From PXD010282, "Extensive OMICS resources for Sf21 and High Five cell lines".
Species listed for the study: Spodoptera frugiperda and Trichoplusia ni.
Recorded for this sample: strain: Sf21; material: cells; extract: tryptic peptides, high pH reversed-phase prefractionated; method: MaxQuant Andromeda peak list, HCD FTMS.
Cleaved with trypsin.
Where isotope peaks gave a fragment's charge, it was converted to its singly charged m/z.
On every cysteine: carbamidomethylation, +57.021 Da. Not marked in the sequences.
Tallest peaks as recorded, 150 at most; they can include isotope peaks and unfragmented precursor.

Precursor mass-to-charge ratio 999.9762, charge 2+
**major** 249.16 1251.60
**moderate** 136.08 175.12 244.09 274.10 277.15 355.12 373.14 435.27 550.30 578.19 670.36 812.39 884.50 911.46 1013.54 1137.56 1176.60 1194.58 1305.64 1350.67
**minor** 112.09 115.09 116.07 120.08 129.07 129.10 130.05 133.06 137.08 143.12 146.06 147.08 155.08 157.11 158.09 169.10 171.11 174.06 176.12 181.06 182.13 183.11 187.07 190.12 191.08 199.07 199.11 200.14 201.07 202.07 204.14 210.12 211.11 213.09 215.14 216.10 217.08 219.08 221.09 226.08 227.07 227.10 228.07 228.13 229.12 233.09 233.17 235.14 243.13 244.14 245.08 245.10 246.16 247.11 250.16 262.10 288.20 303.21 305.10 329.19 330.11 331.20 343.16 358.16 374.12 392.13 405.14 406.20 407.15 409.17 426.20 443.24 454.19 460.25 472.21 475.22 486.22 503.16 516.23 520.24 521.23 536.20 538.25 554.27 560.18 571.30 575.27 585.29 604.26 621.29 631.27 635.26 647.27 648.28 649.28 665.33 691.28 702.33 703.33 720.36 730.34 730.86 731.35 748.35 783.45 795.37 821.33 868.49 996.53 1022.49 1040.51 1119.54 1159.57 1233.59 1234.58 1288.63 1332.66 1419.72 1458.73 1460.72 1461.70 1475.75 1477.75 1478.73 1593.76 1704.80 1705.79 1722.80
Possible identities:
  YLEDQVGGPEVFDDFLR (prob. 0.99)
Molecular formula: C91H131N21O30 | Precursor error: +0.4 ppm | Matched intensity: 67% | Bonds covered: 15 of 16 | Protein: Leukotriene A-4 hydrolase isoform X3 (LOC118266432, A0A9R0D0A3) | Protein positions: 463-479 | Protein's organism: Spodoptera frugiperda | Observed mass: 1997.938 Da
Assignments: 112.09 is immonium R-NH3, 120.08 is immonium F, 136.08 is immonium Y, 137.08 is immonium Y M+1, 155.08 is GP internal, 157.11 is y1-H2O, 158.09 is y1-NH3, 175.12 is y1, 176.12 is y1 M+1, 199.11 is PE-CO internal, 200.14 is QV-CO internal, 211.11 is EV-H2O internal, 215.14 is LE-CO internal, 216.10 is DQ-CO internal, 217.08 is ED-CO internal, 227.07 is ED-H2O internal, 227.10 is PE internal, 228.07 is ED-H2O internal M+1, 228.13 is QV internal, 229.12 is EV internal, 243.13 is LE internal, 244.09 is DQ internal, 244.14 is LE internal M+1, 245.08 is ED internal, 245.10 is DQ internal M+1, 249.16 is a2, 250.16 is a2 M+1, 277.15 is b2, 288.20 is y2, 343.16 is DQV internal, 355.12 is EDQ-H2O internal, 358.16 is LED internal, 373.14 is EDQ internal, 406.20 is b3, 435.27 is y3, 472.21 is EDQV internal, 486.22 is LEDQ internal, 550.30 is y4, 621.29 is a5, 649.28 is b5, 665.33 is y5, 720.36 is a6, 730.34 is b6-H2O, 730.86 is y13-H2O^2, 731.35 is y13-NH3^2, 748.35 is b6, 795.37 is y6-NH3, 812.39 is y6, 911.46 is y7, 1022.49 is y8-H2O, 1040.51 is y8, 1119.54 is y9-H2O, 1137.56 is y9, 1194.58 is y10, 1233.59 is y11-H2O, 1234.58 is y11-NH3, 1251.60 is y11, 1332.66 is y12-H2O, 1350.67 is y12, 1460.72 is y13-H2O, 1461.70 is y13-NH3, 1478.73 is y13, 1593.76 is y14, 1704.80 is y15-H2O, 1705.79 is y15-H2O M+1, 1722.80 is y15